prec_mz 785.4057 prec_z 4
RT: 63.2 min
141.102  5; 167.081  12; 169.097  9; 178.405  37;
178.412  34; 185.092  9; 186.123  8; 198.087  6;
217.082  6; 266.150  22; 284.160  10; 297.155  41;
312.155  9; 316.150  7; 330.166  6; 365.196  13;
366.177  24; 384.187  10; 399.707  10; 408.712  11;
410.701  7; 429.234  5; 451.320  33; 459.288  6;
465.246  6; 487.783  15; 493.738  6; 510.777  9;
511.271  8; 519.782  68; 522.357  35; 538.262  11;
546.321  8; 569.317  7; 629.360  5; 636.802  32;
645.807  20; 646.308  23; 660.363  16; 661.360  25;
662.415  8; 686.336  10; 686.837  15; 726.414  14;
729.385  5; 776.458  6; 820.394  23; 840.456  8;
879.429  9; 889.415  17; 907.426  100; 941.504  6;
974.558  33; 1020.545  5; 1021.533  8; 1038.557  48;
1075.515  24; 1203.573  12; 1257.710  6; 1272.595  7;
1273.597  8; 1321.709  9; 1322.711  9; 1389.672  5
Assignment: (tmtpro)-PGSNC(cam)SPAQSVLSEVPSVPTNGM(ox)AK(tmtpro)
Probability correct: 99%
Not ruled out: none close
Mods: a TMTpro tag on the N-terminus, carbamidomethylation on C5, oxidation on M23 and a TMTpro tag on K25 | Share of listed intensity explained: 73% | Backbone bonds with an ion: 16 of 24 | From protein: Ubiquitin-like modifier-activating enzyme 1 (UBA1, P22314) | Location: 19-43 | Taxon: Homo sapiens | Observed mass: 3137.594 Da
Annotation:
141.102  5 = PA-CO internal; 167.081  12 = SP-H2O internal; 169.097  9 = PA internal; 178.405  37 = unassigned;
178.412  34 = unassigned; 185.092  9 = SP internal; 186.123  8 = unassigned; 198.087  6 = unassigned;
217.082  6 = SE internal; 266.150  22 = VPS-H2O internal; 284.160  10 = VPS internal; 297.155  41 = PAQ internal;
312.155  9 = LSE-H2O internal; 316.150  7 = SEV internal; 330.166  6 = LSE internal; 365.196  13 = unassigned;
366.177  24 = unassigned; 384.187  10 = SPAQ internal; 399.707  10 = unassigned; 408.712  11 = unassigned;
410.701  7 = unassigned; 429.234  5 = VLSE internal; 451.320  33 = y1; 459.288  6 = b2;
465.246  6 = unassigned; 487.783  15 = y7-CH4SO^2; 493.738  6 = unassigned; 510.777  9 = y7-H2O^2;
511.271  8 = y7-NH3^2; 519.782  68 = y7^2; 522.357  35 = y2; 538.262  11 = unassigned;
546.321  8 = b3; 569.317  7 = y8^2; 629.360  5 = y10-CH4SO^2; 636.802  32 = unassigned;
645.807  20 = unassigned; 646.308  23 = unassigned; 660.363  16 = b4; 661.360  25 = y10^2;
662.415  8 = y4-CH4SO; 686.336  10 = unassigned; 686.837  15 = unassigned; 726.414  14 = y4;
729.385  5 = unassigned; 776.458  6 = y5-CH4SO; 820.394  23 = b5; 840.456  8 = y5;
879.429  9 = a6; 889.415  17 = b6-H2O; 907.426  100 = b6; 941.504  6 = y6;
974.558  33 = y7-CH4SO; 1020.545  5 = y7-H2O; 1021.533  8 = y7-NH3; 1038.557  48 = y7;
1075.515  24 = b8; 1203.573  12 = b9; 1257.710  6 = y10-CH4SO; 1272.595  7 = b10-H2O;
1273.597  8 = b10-H2O+i; 1321.709  9 = y10; 1322.711  9 = y10+i; 1389.672  5 = b11

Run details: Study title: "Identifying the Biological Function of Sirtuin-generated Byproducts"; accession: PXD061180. The sample derives from Homo sapiens. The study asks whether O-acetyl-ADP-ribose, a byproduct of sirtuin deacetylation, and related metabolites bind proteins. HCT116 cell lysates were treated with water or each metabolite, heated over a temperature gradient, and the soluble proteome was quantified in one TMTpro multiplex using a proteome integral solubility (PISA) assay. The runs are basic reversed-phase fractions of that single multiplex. Recorded for this sample: strain: HCT116; material: cell lysate; extract: soluble fraction after 48-58 °C heat gradient; multiplexed treatments: water control, O-acetyl-ADP-ribose, ADP-ribose, nicotinamide, NAD, AMP (1 mM each). Proteolysis: trypsin. Spectra were recorded on Orbitrap Fusion Lumos using HCD fragmentation.